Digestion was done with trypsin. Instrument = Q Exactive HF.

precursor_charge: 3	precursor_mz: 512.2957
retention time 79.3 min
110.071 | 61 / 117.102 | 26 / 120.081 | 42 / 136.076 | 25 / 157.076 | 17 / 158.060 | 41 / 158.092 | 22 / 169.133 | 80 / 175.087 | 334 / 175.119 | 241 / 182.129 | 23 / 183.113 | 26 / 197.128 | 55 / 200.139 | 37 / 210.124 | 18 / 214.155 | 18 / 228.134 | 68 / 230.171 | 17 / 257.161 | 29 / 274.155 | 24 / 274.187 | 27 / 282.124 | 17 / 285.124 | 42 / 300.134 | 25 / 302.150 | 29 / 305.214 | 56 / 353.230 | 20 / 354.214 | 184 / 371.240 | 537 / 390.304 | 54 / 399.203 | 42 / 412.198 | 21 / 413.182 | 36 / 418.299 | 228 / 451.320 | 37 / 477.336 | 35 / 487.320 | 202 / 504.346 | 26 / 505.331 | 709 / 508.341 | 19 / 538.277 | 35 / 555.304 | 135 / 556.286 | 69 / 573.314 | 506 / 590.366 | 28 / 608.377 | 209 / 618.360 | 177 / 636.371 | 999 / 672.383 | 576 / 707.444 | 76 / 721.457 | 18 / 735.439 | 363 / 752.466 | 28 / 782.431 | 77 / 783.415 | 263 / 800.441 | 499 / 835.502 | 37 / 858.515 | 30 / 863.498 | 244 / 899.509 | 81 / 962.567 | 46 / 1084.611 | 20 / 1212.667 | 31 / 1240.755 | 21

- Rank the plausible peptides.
  * [TMTpro]-LSMVQVW[Oxidation]PVR: highly likely

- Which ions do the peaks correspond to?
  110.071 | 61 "?" / 117.102 | 26 "?" / 120.081 | 42 "?" / 136.076 | 25 "?" / 157.076 | 17 "?" / 158.060 | 41 "?" / 158.092 | 22 "y1-NH3" / 169.133 | 80 "int. PV-CO" / 175.087 | 334 "?" / 175.119 | 241 "y1" / 182.129 | 23 "?" / 183.113 | 26 "?" / 197.128 | 55 "int. PV" / 200.139 | 37 "int. VQ-CO" / 210.124 | 18 "?" / 214.155 | 18 "?" / 228.134 | 68 "int. VQ" / 230.171 | 17 "?" / 257.161 | 29 "y2-NH3" / 274.155 | 24 "int. VW[Oxidation]-CO" / 274.187 | 27 "y2" / 282.124 | 17 "?" / 285.124 | 42 "?" / 300.134 | 25 "int. W[Oxidation]P" / 302.150 | 29 "int. VW[Oxidation]" / 305.214 | 56 "cleaved tag" / 353.230 | 20 "y3-H2O" / 354.214 | 184 "y3-NH3" / 371.240 | 537 "y3" / 390.304 | 54 "a1" / 399.203 | 42 "int. VW[Oxidation]P" / 412.198 | 21 "?" / 413.182 | 36 "?" / 418.299 | 228 "b1" / 451.320 | 37 "?" / 477.336 | 35 "a2" / 487.320 | 202 "b2-H2O" / 504.346 | 26 "?" / 505.331 | 709 "b2" / 508.341 | 19 "?" / 538.277 | 35 "?" / 555.304 | 135 "y4-H2O" / 556.286 | 69 "y4-NH3" / 573.314 | 506 "y4" / 590.366 | 28 "?" / 608.377 | 209 "a3" / 618.360 | 177 "b3-H2O" / 636.371 | 999 "b3" / 672.383 | 576 "y5" / 707.444 | 76 "a4" / 721.457 | 18 "?" / 735.439 | 363 "b4" / 752.466 | 28 "?" / 782.431 | 77 "?" / 783.415 | 263 "y6-NH3" / 800.441 | 499 "y6" / 835.502 | 37 "a5" / 858.515 | 30 "?" / 863.498 | 244 "b5" / 899.509 | 81 "y7" / 962.567 | 46 "b6" / 1084.611 | 20 "?" / 1212.667 | 31 "?" / 1240.755 | 21 "?"

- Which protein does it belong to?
  V-type proton ATPase catalytic subunit A (Atp6v1a, A0A1W2Q641), residues 249 to 258.

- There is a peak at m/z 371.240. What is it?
  Ion y3 is the peak at m/z 371.240: the last 3 residues (PVR), charge 1+.

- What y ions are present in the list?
  y1, y2, y3, y4, y5, y6 and y7.